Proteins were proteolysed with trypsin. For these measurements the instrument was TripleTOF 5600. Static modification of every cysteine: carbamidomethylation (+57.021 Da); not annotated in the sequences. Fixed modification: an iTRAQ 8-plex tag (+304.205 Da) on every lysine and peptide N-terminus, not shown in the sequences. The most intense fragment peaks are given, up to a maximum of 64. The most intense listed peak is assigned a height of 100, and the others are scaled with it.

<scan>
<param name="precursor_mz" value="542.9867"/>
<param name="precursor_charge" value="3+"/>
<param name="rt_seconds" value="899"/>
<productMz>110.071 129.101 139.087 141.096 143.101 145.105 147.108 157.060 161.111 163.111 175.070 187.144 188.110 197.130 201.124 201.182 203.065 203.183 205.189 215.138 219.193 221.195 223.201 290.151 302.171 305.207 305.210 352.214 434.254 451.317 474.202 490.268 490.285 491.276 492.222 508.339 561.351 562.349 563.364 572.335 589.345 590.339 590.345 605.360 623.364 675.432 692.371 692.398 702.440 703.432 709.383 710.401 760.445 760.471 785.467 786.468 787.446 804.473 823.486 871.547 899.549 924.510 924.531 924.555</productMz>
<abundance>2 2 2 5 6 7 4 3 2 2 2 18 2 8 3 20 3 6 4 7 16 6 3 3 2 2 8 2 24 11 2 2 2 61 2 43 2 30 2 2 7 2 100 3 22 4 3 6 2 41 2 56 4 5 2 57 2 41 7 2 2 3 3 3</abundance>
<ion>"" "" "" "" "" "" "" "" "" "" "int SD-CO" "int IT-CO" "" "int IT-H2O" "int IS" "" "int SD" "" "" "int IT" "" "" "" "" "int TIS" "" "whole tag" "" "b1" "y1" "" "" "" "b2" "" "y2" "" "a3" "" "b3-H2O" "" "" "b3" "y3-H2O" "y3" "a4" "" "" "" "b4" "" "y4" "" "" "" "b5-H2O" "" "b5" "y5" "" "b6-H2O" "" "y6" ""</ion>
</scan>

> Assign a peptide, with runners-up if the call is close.
1. EGVITISDGK, probability 99%